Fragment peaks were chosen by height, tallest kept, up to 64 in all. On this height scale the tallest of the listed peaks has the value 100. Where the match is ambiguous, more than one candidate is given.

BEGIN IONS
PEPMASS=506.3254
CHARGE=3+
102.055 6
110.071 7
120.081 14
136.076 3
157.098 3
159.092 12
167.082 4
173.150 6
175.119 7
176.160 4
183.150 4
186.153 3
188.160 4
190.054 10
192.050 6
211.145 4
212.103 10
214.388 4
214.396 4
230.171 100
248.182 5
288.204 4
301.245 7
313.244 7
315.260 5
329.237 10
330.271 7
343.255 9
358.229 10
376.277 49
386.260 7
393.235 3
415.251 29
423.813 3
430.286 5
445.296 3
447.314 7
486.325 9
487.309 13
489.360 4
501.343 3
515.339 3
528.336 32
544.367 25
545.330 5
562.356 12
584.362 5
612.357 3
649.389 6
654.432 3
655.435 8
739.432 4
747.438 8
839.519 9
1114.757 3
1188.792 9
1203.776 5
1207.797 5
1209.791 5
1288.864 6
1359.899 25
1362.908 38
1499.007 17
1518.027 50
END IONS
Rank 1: K[TMT6plex]QFNLIPAK[TMT6plex] (possible); [TMT6plex]-KQFNLIPAK[TMT6plex] (unlikely)
Same sequence; the site is what is uncertain.
Observed mass: 1515.954 Da
Marked peaks, assuming the first: 230.171 -> whole tag; 376.277 -> y1; 544.367 -> y3; 120.081 -> Imm-F; 487.309 -> b6++; 486.325 -> b2; 747.438 -> b4; 447.314 -> y2; 330.271 -> a1; 430.286 -> y2-NH3

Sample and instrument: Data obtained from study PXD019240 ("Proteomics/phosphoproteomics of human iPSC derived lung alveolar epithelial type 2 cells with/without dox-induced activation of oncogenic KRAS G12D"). Species of origin: Homo sapiens. Experimental condition: strain: iPSC line with NKX2-1 GFP and SFTPC tdTomato reporters; material: iPSC-derived alveolar epithelial type 2 cells; genotype: doxycycline-inducible KRAS G12D in AAVS1; extract: whole proteome; tmt mix: doxycycline vs vehicle. The peptides come from proteins digested with trypsin. Run on Q Exactive HF-X. Processing: isotope clusters collapsed and converted to charge 1; other peaks left as measured.